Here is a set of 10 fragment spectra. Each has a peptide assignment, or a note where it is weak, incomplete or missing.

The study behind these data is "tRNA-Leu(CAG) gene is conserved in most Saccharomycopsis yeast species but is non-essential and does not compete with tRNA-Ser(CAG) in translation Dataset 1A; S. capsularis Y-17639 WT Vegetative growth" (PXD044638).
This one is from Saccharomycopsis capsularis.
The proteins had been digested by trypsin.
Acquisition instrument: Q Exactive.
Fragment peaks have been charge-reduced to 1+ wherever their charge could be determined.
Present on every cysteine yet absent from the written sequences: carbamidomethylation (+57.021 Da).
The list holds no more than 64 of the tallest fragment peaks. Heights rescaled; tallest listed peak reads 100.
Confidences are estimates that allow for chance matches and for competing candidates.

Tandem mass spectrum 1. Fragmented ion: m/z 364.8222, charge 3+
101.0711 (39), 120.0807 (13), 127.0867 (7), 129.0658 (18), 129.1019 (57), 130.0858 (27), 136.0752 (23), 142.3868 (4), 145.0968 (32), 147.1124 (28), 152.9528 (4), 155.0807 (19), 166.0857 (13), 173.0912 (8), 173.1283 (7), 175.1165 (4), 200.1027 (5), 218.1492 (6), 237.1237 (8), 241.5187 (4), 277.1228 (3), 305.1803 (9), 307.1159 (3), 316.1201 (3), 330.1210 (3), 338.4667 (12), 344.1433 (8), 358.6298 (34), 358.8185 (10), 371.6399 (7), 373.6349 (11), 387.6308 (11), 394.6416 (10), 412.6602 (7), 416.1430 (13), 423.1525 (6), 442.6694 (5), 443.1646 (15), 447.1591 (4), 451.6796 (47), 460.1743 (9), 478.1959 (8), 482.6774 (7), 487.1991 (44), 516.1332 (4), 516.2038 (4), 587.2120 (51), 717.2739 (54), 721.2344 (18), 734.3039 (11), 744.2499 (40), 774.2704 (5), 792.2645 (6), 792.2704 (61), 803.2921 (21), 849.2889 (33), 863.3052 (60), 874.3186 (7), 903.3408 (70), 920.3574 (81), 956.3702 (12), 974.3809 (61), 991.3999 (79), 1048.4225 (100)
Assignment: TAGEYVESAK and a calcium ion in place of two protons (+37.947 Da), position not fixed by the fragments [90%]
Marked peaks:
- int AG-28, 101.0711
- int AG, 129.0658
- y1-18, 129.1019
- y1-17, 130.0858
- immonium Y, 136.0752
- a2, 145.0968
- y1, 147.1124
- b2-18, 155.0807
- b2, 173.0912
- y2, 218.1492
- y3, 305.1803
- precursor-18^3+, 358.8185
- y8-18^2+, 451.6796
- y9-18^2+, 487.1991
- y6-17, 717.2739
- y6, 734.3039
- y8-17, 903.3408
- y8, 920.3574
- y9-17, 974.3809
- y9, 991.3999

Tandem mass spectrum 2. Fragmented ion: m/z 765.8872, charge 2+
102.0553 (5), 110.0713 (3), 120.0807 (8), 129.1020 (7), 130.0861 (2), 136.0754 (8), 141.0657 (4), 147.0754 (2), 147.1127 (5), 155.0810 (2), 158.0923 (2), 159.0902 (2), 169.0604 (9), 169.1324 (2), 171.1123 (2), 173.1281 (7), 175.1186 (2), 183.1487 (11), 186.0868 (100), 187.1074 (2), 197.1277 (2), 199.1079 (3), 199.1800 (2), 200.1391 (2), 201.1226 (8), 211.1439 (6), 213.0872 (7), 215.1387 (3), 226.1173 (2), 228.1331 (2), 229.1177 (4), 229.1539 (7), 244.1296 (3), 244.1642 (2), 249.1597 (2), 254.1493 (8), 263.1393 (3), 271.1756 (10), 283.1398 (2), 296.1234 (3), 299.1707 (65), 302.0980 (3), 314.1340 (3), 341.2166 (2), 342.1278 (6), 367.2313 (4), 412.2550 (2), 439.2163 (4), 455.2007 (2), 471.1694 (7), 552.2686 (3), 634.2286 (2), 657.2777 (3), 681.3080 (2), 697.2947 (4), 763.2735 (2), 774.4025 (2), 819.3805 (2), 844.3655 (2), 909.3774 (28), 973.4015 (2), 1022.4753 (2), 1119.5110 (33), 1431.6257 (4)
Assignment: no reliable match

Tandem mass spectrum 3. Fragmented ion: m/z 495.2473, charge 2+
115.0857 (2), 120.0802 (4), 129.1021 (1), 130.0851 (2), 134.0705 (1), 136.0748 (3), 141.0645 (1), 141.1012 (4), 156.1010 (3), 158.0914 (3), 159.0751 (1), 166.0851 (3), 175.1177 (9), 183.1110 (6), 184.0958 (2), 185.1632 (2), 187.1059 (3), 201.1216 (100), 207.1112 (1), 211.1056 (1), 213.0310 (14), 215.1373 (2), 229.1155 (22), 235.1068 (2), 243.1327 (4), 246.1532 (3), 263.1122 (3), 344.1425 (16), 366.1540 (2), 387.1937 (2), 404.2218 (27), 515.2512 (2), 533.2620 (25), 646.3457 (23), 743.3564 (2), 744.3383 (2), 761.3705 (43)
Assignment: unassigned

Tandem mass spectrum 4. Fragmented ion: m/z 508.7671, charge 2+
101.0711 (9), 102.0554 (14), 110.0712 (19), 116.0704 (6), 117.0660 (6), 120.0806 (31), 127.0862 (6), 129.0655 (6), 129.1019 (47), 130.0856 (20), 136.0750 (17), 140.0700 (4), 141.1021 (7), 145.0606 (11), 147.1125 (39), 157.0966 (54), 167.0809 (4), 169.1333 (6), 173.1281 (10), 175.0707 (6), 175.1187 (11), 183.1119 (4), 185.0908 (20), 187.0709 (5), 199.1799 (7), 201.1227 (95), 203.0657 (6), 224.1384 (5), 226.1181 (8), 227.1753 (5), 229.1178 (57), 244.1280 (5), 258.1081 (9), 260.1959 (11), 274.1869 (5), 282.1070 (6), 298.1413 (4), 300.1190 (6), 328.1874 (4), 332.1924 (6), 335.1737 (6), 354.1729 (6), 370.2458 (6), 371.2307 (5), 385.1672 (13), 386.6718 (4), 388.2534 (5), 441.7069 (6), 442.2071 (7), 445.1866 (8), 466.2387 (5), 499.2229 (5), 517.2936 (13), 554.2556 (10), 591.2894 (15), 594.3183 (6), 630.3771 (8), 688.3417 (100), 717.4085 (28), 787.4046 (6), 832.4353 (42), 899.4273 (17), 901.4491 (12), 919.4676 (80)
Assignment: DIVPAGQGMK as its M+1 isotope [90%]
Residues the ladder does not order: D1-I2, A5-Q7, G8-M9
Marked peaks:
- immonium Q, 101.0711
- y1-18, 129.1019
- y1-17, 130.0856
- y1, 147.1125
- a2, 201.1227
- int PAG, 226.1181
- b2, 229.1178
- b3, 328.1874
- y3, 335.1737
- y6, 591.2894
- y7, 688.3417
- y8, 787.4046

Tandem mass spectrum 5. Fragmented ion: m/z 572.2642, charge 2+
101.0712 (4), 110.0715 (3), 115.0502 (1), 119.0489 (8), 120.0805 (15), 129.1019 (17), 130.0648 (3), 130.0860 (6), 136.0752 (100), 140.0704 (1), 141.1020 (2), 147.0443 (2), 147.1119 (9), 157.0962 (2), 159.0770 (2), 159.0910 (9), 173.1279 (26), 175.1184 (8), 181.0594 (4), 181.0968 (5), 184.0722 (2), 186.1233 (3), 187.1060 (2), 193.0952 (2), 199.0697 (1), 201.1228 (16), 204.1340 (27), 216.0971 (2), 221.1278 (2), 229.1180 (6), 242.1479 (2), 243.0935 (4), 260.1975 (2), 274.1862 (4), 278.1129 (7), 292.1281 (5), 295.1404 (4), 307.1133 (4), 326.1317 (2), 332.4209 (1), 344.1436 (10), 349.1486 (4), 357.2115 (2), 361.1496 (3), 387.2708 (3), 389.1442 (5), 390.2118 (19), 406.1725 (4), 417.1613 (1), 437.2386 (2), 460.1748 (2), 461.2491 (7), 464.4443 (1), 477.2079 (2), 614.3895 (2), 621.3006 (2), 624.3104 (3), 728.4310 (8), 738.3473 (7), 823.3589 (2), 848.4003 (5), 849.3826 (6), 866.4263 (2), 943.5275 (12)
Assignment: GGYQNYAWGK [99%]
Precursor mass error: -0.6 ppm
Residues the ladder does not order: none
Marked peaks:
- immonium Q, 101.0712
- b2, 115.0502
- y1-18, 129.1019
- y1-17, 130.0860
- immonium Y, 136.0752
- y1, 147.1119
- immonium W, 159.0910
- y2-18, 186.1233
- y2-17, 187.1060
- y2, 204.1340
- b3, 278.1129
- int YQ, 292.1281
- int GYQ, 349.1486
- b4-17, 389.1442
- y3, 390.2118
- b4, 406.1725
- y4, 461.2491
- int QNYA, 477.2079
- y5, 624.3104
- y6, 738.3473
- y7-17, 849.3826
- y7, 866.4263

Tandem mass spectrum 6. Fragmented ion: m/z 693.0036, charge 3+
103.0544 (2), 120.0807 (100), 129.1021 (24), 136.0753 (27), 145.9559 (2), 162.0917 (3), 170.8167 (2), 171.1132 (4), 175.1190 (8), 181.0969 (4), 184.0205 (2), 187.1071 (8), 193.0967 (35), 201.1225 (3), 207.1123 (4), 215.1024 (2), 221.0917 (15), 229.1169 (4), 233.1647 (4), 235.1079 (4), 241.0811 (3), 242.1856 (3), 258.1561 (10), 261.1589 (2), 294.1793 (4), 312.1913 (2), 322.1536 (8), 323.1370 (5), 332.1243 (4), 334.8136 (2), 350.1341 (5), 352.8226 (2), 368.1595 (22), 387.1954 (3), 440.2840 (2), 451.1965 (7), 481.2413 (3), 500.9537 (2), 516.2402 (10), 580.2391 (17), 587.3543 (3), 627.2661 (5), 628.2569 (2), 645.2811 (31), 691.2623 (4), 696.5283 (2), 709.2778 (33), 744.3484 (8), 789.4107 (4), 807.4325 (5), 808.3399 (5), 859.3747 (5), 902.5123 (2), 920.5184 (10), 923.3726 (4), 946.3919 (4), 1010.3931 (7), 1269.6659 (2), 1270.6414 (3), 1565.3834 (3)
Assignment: unassigned

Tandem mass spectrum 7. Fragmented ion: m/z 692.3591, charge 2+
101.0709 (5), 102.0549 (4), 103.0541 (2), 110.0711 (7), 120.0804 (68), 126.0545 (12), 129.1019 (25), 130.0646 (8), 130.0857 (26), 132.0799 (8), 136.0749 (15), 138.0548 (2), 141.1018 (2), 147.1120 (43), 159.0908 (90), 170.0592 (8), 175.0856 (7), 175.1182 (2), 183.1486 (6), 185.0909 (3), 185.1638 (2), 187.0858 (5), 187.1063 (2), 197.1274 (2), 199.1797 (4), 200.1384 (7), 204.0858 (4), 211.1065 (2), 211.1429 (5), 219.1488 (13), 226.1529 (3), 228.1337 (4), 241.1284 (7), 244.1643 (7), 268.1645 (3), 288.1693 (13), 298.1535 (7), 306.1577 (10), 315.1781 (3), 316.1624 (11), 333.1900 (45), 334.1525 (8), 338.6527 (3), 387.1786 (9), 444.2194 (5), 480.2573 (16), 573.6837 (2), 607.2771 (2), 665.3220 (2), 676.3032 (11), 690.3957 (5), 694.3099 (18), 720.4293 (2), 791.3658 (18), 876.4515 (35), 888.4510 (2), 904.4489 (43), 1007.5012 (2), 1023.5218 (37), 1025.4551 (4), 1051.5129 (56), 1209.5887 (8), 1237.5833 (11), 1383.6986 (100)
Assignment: TRGEYSPIFWK [99%]
Precursor mass error: +3.9 ppm
Residues the ladder does not order: T1-G3
Marked peaks:
- immonium E, 102.0549
- immonium F, 120.0804
- y1-18, 129.1019
- y1-17, 130.0857
- immonium Y, 136.0749
- y1, 147.1120
- immonium W, 159.0908
- int PI-28, 183.1486
- int SP, 185.0909
- int PI, 211.1429
- b2-17, 241.1284
- b3-17, 298.1535
- int FW-28, 306.1577
- b3, 315.1781
- y2-17, 316.1624
- y2, 333.1900
- int FW, 334.1525
- b6-18^2+, 338.6527
- b7-18^2+, 387.1786
- b4, 444.2194
- y3, 480.2573
- b5, 607.2771
- b6-18, 676.3032
- y5, 690.3957
- b6, 694.3099
- b7, 791.3658
- a8, 876.4515
- b8, 904.4489
- a9, 1023.5218
- b9, 1051.5129
- b10, 1237.5833
- precursor, 1383.6986

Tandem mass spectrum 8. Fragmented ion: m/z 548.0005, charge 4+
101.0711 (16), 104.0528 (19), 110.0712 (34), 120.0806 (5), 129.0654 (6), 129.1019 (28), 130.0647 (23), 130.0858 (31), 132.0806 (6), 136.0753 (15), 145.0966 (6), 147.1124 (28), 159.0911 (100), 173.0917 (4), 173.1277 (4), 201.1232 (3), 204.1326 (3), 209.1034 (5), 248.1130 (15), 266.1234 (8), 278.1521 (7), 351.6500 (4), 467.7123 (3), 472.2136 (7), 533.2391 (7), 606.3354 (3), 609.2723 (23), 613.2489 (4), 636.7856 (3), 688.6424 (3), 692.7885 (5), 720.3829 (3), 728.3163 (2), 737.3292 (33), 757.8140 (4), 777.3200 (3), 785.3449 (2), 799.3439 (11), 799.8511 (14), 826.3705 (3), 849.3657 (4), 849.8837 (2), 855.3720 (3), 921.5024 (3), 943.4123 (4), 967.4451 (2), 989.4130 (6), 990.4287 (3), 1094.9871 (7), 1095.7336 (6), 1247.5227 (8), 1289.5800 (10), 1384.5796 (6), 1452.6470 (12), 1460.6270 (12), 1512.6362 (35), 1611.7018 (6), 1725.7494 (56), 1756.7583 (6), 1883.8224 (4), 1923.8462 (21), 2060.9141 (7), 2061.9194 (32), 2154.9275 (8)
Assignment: GAHAREDFP[+15.9949]ERDDVNWMK [20%]; or GAHAREDFPERDDVNW[+15.9949]MK [15%]; or another sequence or form [65%]
Marked peaks, taking the likeliest candidate:
- a2, 101.0711
- immonium M, 104.0528
- immonium H, 110.0712
- immonium F, 120.0806
- b2, 129.0654
- y1-18, 129.1019
- y1-17, 130.0858
- y1, 147.1124
- immonium W, 159.0911
- int AH, 209.1034
- b3-18, 248.1130
- b3, 266.1234
- y2, 278.1521
- int ARED, 472.2136
- int P[+15.9949]ERDDV, 728.3163
- b7, 737.3292
- precursor^2+, 1094.9871
- y11, 1452.6470
- b13, 1512.6362
- b14, 1611.7018
- b15, 1725.7494
- y15, 1923.8462
- y16, 2060.9141

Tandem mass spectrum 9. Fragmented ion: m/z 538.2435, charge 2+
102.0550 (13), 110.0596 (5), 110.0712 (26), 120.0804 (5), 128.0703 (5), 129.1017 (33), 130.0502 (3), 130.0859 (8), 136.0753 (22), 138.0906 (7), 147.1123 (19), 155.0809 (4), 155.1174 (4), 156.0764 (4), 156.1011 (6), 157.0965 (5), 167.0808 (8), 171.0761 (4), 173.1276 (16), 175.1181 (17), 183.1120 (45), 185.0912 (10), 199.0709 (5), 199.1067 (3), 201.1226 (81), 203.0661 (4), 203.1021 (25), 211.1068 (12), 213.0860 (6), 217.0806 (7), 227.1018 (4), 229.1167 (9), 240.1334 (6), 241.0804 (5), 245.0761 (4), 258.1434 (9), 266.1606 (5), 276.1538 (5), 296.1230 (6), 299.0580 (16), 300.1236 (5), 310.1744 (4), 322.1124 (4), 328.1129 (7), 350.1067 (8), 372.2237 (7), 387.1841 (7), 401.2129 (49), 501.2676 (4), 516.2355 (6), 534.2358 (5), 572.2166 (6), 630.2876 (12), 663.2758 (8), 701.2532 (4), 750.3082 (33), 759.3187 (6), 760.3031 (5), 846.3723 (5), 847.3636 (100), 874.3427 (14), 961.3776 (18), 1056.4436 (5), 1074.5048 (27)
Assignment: LSDENDPER as its M+1 isotope [90%]
Residues the ladder does not order: P7-E8
Marked peaks:
- immonium E, 102.0550
- a2, 173.1276
- y1, 175.1181
- b2-18, 183.1120
- b2, 201.1226
- y3, 401.2129
- y4, 516.2355
- y5, 630.2876
- y6, 759.3187
- y7, 874.3427
- y8, 961.3776

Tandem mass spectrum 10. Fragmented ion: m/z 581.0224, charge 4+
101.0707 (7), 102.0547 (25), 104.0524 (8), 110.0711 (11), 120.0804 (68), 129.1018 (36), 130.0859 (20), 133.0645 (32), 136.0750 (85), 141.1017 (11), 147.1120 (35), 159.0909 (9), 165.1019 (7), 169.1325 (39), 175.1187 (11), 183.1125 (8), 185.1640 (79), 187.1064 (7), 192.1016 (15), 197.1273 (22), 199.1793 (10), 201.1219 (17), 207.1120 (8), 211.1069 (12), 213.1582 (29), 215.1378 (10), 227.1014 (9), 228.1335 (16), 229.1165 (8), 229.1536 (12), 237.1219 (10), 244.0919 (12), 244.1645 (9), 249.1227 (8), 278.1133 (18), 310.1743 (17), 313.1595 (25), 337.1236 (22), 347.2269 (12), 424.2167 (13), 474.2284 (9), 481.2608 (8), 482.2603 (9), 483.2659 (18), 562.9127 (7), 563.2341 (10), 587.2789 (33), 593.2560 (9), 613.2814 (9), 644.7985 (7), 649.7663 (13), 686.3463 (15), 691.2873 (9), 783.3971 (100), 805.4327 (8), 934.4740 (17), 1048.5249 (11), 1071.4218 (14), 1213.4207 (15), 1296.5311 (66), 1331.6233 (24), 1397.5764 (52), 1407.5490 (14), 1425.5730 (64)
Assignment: LVYTPEDGSAPQEIPVYNYK and a calcium ion in place of two protons (+37.947 Da), position not fixed by the fragments [90%]
Marked peaks:
- immonium Q, 101.0707
- immonium E, 102.0547
- y1-18, 129.1018
- y1-17, 130.0859
- immonium Y, 136.0750
- y1, 147.1120
- int PV-28, 169.1325
- a2, 185.1640
- int PV, 197.1273
- b2, 213.1582
- int YN, 278.1133
- y2, 310.1743
- y3, 424.2167
- int PVYN, 474.2284
- y4, 587.2789
- y5, 686.3463
- y6, 783.3971
- b10, 1071.4218
- b12, 1296.5311
- a13, 1397.5764
- b13, 1425.5730